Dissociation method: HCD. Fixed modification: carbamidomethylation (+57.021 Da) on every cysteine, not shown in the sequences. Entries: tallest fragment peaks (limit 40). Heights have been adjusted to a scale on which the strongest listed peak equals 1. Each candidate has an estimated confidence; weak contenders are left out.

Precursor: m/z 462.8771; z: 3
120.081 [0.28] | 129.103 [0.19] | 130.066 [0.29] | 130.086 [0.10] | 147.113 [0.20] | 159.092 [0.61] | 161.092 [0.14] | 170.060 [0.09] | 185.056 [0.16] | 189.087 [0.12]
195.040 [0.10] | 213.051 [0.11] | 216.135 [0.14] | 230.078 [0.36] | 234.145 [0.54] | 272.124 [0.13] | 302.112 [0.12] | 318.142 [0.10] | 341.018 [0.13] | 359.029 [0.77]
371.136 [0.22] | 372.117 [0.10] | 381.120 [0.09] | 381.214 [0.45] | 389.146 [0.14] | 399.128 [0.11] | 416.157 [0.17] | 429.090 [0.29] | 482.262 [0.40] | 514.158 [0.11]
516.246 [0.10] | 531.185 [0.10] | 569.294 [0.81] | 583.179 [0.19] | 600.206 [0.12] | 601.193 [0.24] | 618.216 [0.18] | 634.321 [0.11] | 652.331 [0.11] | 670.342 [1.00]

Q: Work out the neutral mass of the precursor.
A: It is 1385.609 Da, since (m/z − 1.00728) × 3 gives that value.

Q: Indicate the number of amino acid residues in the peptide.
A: 12 residues long.

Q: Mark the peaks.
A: y1+ (147.113); y2+ (234.145); y3+ (381.214); y4+ (482.262); y5+ (569.294); y6+ (670.342); b2+ (230.078); b3+ (416.157); b4+ (531.185); b5+ (618.216); y1-H2O+ (129.103); y1-NH3+ (130.086); y2-H2O+ (216.135); y6-H2O+ (652.331); b2-NH3+ (213.051); b3-NH3+ (399.128); b4-NH3+ (514.158); b5-H2O+ (600.206); b5-NH3+ (601.193); int. TS-CO (161.092); int. TS (189.087); int. WD (302.112); int. WDS-H2O (371.136); int. WDS (389.146); imm F (120.081); imm W (159.092)

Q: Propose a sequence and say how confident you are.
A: DNWDSVTSTFSK (confidence 99%)